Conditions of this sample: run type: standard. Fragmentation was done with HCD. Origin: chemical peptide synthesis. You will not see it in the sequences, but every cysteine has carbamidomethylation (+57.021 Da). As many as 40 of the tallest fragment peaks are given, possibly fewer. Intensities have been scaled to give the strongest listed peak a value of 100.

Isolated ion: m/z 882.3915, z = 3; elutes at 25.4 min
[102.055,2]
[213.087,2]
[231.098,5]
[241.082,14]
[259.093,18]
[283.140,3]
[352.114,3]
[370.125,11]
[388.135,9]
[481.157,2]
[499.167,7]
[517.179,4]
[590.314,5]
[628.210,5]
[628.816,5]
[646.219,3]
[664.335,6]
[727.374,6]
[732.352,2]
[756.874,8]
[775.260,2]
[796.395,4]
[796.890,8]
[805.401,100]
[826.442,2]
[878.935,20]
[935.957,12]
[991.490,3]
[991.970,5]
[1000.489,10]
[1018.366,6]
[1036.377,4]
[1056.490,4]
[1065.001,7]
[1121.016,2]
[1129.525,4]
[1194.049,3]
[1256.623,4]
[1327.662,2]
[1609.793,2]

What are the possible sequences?
1. EEEEEENFPGQASSQQVHSENIK [secure, 99%]

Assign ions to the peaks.
m/z 102.06: a1+
m/z 231.10: a2+
m/z 241.08: b2-H2O+
m/z 259.09: b2+
m/z 283.14: int(PGQ)
m/z 370.13: b3-H2O+
m/z 388.14: b3+
m/z 499.17: b4-H2O+
m/z 517.18: b4+
m/z 590.31: y5+
m/z 628.21: b5-H2O+
m/z 628.82: y11++
m/z 646.22: b5+
m/z 664.34: y12++
m/z 727.37: y6+
m/z 756.87: y14++
m/z 775.26: b6+
m/z 796.40: y15-H2O++
m/z 796.89: y15-NH3++
m/z 805.40: y15++
m/z 826.44: y7+
m/z 878.94: y16++
m/z 935.96: y17++
m/z 991.97: y18-NH3++
m/z 1018.37: b8-H2O+
m/z 1036.38: b8+
m/z 1056.49: y19-NH3++
m/z 1065.00: y19++
m/z 1121.02: y20-NH3++
m/z 1129.53: y20++
m/z 1194.05: y21++
m/z 1256.62: y11+
m/z 1327.66: y12+
m/z 1609.79: y15+

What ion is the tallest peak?
The ion y15++ gives the peak at m/z 805.401; it corresponds to the last 15 residues (PGQASSQQVHSENIK), charge 2+.

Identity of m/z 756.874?
m/z 756.874 represents y14++, namely the last 14 residues (GQASSQQVHSENIK), charge 2+.